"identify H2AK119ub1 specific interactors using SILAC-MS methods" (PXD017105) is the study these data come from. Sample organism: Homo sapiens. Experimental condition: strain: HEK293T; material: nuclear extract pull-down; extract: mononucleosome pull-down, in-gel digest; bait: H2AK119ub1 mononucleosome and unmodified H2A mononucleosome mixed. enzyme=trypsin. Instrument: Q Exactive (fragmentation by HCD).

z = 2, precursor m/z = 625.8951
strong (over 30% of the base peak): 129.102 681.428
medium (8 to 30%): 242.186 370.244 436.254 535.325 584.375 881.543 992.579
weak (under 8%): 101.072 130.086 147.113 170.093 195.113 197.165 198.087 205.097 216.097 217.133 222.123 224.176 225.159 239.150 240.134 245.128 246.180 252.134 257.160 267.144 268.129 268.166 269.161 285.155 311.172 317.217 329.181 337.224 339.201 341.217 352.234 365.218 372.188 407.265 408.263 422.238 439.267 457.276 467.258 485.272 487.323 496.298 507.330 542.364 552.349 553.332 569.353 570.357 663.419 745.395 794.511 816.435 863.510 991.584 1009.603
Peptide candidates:
1. LKQSLPPGLAVK, 99%
Modified residues: none | Formula: C58H103N15O15 | Calculated monoisotopic mass: 1249.7758 Da | Intensity explained: 86% | Bonds covered: 10 of 11 | Species: Homo sapiens | Measured neutral mass: 1249.776 Da | Order taken from the database: G8-L9
Annotation:
ion	m/z
imm Q	101.072
y1-H2O	129.102
y1-NH3	130.086
y1	147.113
internal PP	195.113
internal QS-H2O	198.087
internal QS	216.097
b2-H2O	224.176
b2-NH3	225.159
b2	242.186
y2	246.180
internal PPG	252.134
internal KQ	257.160
internal PGL	268.166
internal QSL-H2O	311.172
y3	317.217
internal QSL	329.181
internal PGLA	339.201
y7(2+)	341.217
b3-H2O	352.234
internal LPPG	365.218
b3	370.244
internal PPGLA	436.254
b4-H2O	439.267
b4	457.276
y5	487.323
y10-H2O(2+)	496.298
internal PPGLAV	535.325
a5	542.364
b5-H2O	552.349
b5-NH3	553.332
y11(2+)	569.353
b5	570.357
y6	584.375
y7	681.428
y8	794.511
y9	881.543
y10-H2O	991.584
y10-NH3	992.579
y10	1009.603